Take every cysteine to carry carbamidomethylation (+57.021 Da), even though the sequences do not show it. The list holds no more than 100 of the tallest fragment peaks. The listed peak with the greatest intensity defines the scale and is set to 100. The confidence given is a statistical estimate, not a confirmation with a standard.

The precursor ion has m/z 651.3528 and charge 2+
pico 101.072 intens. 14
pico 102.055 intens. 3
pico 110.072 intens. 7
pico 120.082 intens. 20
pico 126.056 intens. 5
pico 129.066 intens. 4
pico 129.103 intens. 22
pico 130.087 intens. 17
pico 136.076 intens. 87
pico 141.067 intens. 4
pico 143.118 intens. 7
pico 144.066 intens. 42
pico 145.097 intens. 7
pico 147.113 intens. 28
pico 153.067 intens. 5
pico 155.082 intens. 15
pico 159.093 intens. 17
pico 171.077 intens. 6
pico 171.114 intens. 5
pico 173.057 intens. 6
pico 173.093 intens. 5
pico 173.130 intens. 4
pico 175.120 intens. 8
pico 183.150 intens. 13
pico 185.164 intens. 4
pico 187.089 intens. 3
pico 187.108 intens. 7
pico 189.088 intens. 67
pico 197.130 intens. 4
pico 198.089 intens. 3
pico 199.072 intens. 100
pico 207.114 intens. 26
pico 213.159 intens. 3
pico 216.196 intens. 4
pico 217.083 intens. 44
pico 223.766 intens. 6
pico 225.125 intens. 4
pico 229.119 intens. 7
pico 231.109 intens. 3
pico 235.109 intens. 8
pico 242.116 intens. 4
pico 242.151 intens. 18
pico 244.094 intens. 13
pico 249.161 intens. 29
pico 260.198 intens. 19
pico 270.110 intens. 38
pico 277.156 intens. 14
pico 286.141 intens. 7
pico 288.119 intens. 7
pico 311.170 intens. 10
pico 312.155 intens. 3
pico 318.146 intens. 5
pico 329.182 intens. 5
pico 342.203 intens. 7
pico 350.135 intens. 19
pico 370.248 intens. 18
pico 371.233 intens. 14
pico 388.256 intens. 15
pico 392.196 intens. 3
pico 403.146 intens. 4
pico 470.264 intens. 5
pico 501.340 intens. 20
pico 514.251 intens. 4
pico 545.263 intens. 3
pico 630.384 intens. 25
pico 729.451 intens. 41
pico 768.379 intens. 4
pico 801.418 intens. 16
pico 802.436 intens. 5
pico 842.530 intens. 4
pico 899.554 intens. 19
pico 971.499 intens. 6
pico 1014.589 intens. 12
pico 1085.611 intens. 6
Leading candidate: DTADGLVEIQIK
Confidence: almost certain
Alternative assignments: none in contention
PTMs: none | Chemical formula: C56H96N14O21 | Mass error: +2.8 ppm | Explained intensity: 61% | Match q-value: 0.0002 | Protein: K Homology domain-containing protein (SMACR_06322, A0A8S9A2Y0) | Protein positions: 907-918 | Order taken from the database: D1-T2
Peak identities: 147.113 (y1); 260.198 (y2); 388.256 (y3); 501.340 (y4); 630.384 (y5); 729.451 (y6); 842.530 (y7); 899.554 (y8); 1014.589 (y9); 1085.611 (y10); 217.083 (b2); 288.119 (b3); 403.146 (b4); 129.103 (y1-18); 130.087 (y1-17); 370.248 (y3-18); 371.233 (y3-17); 199.072 (b2-18); 270.110 (b3-18); 189.088 (a2); 143.118 (internal-GL-28); 145.097 (internal-TA-28); 155.082 (internal-TA-18); 171.114 (internal-GL); 173.057 (internal-DG); 173.093 (internal-TA); 185.164 (internal-LV-28); 213.159 (internal-LV); 229.119 (internal-VE); 242.151 (internal-IQ); 244.094 (internal-ADG); 286.141 (internal-DGL); 342.203 (internal-LVE); 470.264 (internal-VEIQ); 101.072 (Q immonium); 102.055 (E immonium)

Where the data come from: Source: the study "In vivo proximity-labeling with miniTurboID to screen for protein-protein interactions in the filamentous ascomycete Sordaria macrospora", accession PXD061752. This one is from Sordaria macrospora. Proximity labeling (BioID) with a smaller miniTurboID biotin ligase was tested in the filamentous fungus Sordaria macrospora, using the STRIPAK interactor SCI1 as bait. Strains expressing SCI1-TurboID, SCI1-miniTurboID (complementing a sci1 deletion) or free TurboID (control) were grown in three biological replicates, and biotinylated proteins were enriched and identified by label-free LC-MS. Conditions of this sample: material: mycelium, biotin affinity-enriched proteins; medium: Biomalt maize medium. Digest: trypsin. Instrument for these spectra: Q Exactive HF. Charge deconvolution was applied to those fragments whose charge was readable.